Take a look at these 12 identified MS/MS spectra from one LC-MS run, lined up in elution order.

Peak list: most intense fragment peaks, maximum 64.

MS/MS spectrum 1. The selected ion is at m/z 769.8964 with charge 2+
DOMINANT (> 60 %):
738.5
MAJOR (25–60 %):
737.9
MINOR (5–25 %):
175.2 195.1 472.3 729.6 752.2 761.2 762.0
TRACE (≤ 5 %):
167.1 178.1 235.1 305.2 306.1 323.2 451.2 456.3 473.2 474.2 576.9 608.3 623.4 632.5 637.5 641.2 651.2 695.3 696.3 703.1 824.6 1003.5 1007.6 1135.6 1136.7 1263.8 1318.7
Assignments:
y1 +R: 175.2
y4 +PIS: 472.3
b2 +GH: 195.1
b3 +Q: 323.2
b2-NH3: 178.1
b3-H2O: 305.2
b3-NH3: 306.1
a2: 167.1
precursor-H2O 2+: 761.2
y4 isotope: 473.2
Leading candidate: GHQGAAEM[Oxidation]LRPISR, 90%

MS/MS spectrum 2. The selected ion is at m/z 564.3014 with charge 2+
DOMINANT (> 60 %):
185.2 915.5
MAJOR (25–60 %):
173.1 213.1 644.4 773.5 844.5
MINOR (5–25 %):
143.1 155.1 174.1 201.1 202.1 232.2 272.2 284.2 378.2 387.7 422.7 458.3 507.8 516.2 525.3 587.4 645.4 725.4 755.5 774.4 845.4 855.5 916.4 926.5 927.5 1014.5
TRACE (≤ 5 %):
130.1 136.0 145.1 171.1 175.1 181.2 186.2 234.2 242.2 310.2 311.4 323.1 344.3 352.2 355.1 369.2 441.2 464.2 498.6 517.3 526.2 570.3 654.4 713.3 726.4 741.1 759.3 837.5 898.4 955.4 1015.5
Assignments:
y1 +R: 175.1
y2 +G: 232.2
y3 +H: 369.2
y4 +F: 516.2
y5 +A: 587.4
y6 +G: 644.4
y7 +E: 773.5
y8 +A: 844.5
y8 2+: 422.7
y9 +A: 915.5
y9 2+: 458.3
y10 +V: 1014.5
y10 2+: 507.8
b2 +IV: 213.1
b3 +A: 284.2
b8: 759.3
y3-NH3: 352.2
y5-NH3: 570.3
y7-H2O 2+: 378.2
y9-NH3: 898.4
a2: 185.2
y4 isotope: 517.3
y6 isotope: 645.4
y7 isotope: 774.4
y8 isotope: 845.4
y9 isotope: 916.4
y10 isotope: 1015.5
Leading candidate: IVAAEGAFHGR, 99%

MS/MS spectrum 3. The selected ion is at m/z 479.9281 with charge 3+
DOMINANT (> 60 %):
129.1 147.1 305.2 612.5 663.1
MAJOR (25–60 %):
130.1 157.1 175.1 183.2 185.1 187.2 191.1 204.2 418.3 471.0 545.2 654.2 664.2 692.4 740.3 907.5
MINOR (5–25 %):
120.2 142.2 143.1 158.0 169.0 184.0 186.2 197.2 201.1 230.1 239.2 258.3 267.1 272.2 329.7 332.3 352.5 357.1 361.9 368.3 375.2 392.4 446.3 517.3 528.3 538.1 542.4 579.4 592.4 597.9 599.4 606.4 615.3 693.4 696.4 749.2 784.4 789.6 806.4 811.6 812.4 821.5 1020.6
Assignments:
y1 +K: 147.1
y2 +G: 204.2
y3 +T: 305.2
y4 +L: 418.3
y5 +V: 517.3
y11 2+: 612.5
y12 2+ +T: 663.1
b9: 1020.6
y1-H2O: 129.1
b2-H2O: 197.2
a2 or y2-NH3: 187.2
Leading candidate: ITNRYESGVLTGK, 99%

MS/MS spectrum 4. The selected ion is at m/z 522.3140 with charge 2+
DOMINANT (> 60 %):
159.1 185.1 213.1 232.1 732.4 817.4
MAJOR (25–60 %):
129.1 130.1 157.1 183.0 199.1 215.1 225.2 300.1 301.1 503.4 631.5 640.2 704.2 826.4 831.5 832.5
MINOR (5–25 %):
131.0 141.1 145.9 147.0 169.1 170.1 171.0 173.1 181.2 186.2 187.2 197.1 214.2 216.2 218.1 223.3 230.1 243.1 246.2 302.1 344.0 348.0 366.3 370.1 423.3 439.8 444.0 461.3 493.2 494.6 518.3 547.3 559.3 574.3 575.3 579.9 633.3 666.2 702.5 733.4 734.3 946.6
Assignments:
y2 +GR: 232.1
y5 +GIT: 503.4
y6 +A: 574.3
y7 +G: 631.5
y8 +T: 732.4
y9 +V: 831.5
b2 +VL: 213.1
y1-H2O: 157.1
y2-NH3: 215.1
a2: 185.1
y8 isotope: 733.4
Leading candidate: VLVTGAGITGR, 99%

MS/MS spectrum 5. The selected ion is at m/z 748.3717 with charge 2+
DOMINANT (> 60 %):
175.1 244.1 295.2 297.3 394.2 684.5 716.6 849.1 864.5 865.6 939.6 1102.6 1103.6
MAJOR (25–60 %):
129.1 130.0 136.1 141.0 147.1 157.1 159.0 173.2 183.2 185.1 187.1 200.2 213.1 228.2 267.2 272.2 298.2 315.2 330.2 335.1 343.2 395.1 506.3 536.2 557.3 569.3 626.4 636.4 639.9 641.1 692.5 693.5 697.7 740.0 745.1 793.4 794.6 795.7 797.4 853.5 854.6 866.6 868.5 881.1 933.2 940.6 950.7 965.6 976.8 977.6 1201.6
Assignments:
y1 +R: 175.1
y5: 569.3
y6 2+ +V: 335.1
y7 +E: 797.4
y8 +A: 868.5
y9 +A: 939.6
y10 +Y: 1102.6
y11 +V: 1201.6
b2 +M[Oxidation]F: 295.2
b3 +V: 394.2
b4 +Y: 557.3
y1-H2O: 157.1
y3-H2O: 343.2
a2: 267.2
Y immonium: 136.1
b3 isotope: 395.1
y9 isotope: 940.6
y10 isotope: 1103.6
Leading candidate: M[Oxidation]FVYAAEVAHSVR, 99%

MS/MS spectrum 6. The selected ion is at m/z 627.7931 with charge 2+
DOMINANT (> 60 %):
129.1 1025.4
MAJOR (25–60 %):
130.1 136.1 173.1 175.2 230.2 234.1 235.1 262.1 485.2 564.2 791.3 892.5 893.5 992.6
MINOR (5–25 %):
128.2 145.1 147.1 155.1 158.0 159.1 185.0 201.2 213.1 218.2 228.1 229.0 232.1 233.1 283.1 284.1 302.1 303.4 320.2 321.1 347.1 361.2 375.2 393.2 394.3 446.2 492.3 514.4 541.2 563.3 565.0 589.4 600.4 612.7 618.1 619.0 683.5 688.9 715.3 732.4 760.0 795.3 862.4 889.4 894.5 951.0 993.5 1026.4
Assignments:
y1 +R: 175.2
y3 +YF: 485.2
y4 +D: 600.4
y5 +D: 715.3
y6 +F: 862.4
y7 +Y: 1025.4
b2 +TK: 230.2
b3 +Y: 393.2
b2-NH3: 213.1
b3-H2O: 375.2
precursor-H2O 2+: 619.0
Y immonium: 136.1
y7 isotope: 1026.4
Leading candidate: TKYFDDYFR, 99%

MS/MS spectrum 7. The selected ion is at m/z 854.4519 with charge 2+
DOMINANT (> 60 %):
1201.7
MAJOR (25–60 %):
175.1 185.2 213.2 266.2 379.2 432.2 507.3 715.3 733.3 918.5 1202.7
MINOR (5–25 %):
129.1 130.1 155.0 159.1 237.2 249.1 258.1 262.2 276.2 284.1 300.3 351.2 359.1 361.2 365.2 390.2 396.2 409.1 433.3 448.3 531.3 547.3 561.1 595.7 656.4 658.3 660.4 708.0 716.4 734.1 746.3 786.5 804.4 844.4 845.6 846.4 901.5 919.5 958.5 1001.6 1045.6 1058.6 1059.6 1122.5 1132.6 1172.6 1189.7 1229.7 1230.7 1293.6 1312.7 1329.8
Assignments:
y1 +R: 175.1
y3 +AY: 409.1
y8: 918.5
y10 +PW: 1201.7
y11 +Q: 1329.8
b4: 379.2
b5 +Q: 507.3
y7-NH3: 804.4
y8-NH3: 901.5
y11-NH3: 1312.7
y11-H2O 2+: 656.4
b4-H2O: 361.2
a4: 351.2
precursor-H2O 2+: 845.6
W immonium: 159.1
y8 isotope: 919.5
y10 isotope: 1202.7
Leading candidate: AAVHQPWPGLIEAYR, 90%

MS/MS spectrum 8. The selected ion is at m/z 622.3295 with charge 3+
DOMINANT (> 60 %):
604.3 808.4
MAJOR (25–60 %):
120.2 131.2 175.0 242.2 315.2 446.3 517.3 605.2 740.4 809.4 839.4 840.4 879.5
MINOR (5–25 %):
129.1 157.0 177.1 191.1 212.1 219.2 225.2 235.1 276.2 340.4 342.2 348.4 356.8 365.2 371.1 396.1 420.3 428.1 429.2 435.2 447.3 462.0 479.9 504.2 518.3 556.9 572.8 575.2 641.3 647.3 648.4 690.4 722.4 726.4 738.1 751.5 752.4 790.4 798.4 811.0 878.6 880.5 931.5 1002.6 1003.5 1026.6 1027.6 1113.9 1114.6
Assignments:
y1 +R: 175.0
y4 +SAL: 446.3
y5 +A: 517.3
y6 +S: 604.3
y7 +F: 751.5
y8 +G: 808.4
y9 +A: 879.5
y10 +F: 1026.6
y15 2+: 798.4
b6: 641.3
b7 +V: 740.4
b8 +V: 839.4
b8 2+: 420.3
b11 +FAG: 1114.6
y3-NH3: 342.2
y4-NH3: 429.2
y8-H2O: 790.4
b7-H2O: 722.4
a3: 242.2
F immonium: 120.2
y4 isotope: 447.3
y5 isotope: 518.3
y6 isotope: 605.2
y8 isotope: 809.4
y9 isotope: 880.5
y10 isotope: 1027.6
Leading candidate: LGVM[Oxidation]HSVVFAGFSASALR, 99%

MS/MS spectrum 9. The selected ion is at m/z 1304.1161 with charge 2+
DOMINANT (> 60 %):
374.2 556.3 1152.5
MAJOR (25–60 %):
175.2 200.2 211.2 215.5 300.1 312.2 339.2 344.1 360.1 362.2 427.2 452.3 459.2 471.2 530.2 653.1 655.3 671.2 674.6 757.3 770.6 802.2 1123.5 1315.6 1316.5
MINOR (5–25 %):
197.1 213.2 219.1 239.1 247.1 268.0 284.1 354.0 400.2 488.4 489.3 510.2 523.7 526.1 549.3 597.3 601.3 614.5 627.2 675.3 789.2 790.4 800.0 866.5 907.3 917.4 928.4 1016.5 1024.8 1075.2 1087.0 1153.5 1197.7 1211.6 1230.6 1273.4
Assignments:
y1 +R: 175.2
y3 +AK: 374.2
y4 +D: 489.3
y7 +ETA: 790.4
y10 +SQF: 1152.5
y11 +Y: 1315.6
y18 2+: 1075.2
y19 2+ +P: 1123.5
y21 2+ +VD: 1230.6
b2 +FV: 247.1
b3 +D: 362.2
b4 +P: 459.2
b8: 917.4
y4-H2O: 471.2
b3-H2O: 344.1
b6-H2O: 655.3
a2: 219.1
a5: 530.2
b9 or y17-H2O 2+: 1016.5
y10 isotope: 1153.5
y11 isotope: 1316.5
Leading candidate: FVDPVDDEVYLYSQFETADAKR, 99%

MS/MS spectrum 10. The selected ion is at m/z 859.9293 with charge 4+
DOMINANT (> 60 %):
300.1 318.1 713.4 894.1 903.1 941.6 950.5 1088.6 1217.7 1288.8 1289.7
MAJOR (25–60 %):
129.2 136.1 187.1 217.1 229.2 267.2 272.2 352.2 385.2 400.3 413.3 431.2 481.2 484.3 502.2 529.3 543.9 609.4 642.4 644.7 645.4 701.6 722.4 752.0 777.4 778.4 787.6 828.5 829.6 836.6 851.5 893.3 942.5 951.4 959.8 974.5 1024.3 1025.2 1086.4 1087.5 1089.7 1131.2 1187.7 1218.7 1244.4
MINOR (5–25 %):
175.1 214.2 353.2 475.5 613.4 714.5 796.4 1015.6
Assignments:
y1 +R: 175.1
y7: 777.4
y16 2+: 893.3
y17 2+ +Y: 974.5
y18 2+ +V: 1024.3
y20 2+ +DV: 1131.2
y21 2+ +L: 1187.7
y22 2+ +I: 1244.4
b3 +TLH: 352.2
b4 +E: 481.2
b6 +AG: 609.4
b7 +I: 722.4
b8 +E: 851.5
b9 +V: 950.5
a2: 187.1
Y immonium: 136.1
y7 isotope: 778.4
b9 isotope: 951.4
Leading candidate: TLHEAGIEVILDVVYNHTAEGNHM[Oxidation]GPTLSFR, 90%

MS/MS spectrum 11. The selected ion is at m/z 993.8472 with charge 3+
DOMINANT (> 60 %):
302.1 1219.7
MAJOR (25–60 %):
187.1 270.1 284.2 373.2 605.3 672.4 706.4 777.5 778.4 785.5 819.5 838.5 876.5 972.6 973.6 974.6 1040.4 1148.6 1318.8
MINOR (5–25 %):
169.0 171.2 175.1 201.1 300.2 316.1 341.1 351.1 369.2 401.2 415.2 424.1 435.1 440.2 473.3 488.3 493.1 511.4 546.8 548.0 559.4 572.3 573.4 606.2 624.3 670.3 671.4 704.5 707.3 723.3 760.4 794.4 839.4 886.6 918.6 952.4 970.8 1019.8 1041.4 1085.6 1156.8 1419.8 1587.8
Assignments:
y4: 435.1
y6 +GL: 605.3
y7 +T: 706.4
y8 +A: 777.5
y9 +V: 876.5
y20 2+: 970.8
b2 +EA: 201.1
b11: 1040.4
y8-NH3: 760.4
y10-NH3: 972.6
y11-NH3: 1085.6
b10-NH3: 952.4
b16-H2O 2+: 723.3
a5: 401.2
y7 isotope: 707.3
b11 isotope: 1041.4
Leading candidate: EAGNGQVAELAPGGPDSIVDLLVATGLSNSK, 90%

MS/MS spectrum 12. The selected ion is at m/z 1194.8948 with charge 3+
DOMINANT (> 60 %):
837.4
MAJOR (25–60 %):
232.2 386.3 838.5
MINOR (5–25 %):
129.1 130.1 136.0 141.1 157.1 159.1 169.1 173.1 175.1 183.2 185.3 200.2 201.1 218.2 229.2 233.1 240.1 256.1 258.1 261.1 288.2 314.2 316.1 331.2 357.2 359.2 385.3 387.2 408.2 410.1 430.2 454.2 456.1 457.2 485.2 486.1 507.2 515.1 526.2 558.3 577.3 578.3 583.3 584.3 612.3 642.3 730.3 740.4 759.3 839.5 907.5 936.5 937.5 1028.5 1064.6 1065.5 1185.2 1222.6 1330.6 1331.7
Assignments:
y1 +R: 175.1
y2 +G: 232.2
y3 +V: 331.2
y4 +V: 430.2
y5 +F: 577.3
y6 +Y: 740.4
y7 +P: 837.4
y8 +V: 936.5
y9 +Q: 1064.6
y10 2+ +T: 583.3
y11 +G: 1222.6
b2 +SA: 159.1
b3 +P: 256.1
y1-H2O: 157.1
y3-NH3: 314.2
b2-H2O: 141.1
Y immonium: 136.0
y7 isotope: 838.5
y8 isotope: 937.5
y9 isotope: 1065.5
Leading candidate: SAPAFFDADGIEVEQFFATSDDGTQVPYFVVGR, 90%

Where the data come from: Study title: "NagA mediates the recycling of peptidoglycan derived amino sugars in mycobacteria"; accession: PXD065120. The biological material was derived from Mycolicibacterium smegmatis. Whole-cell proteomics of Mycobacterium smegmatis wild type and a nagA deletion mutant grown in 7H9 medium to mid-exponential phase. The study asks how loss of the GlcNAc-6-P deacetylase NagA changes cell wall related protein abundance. Conditions of this sample: material: whole cells; medium: Middlebrook 7H9; time: mid-exponential phase (OD600 0.8); genotype: nagA deletion mutant. Proteins were proteolysed with trypsin. The instrument in this experiment was Orbitrap Fusion. Fragment tolerance: 0.5 m/z.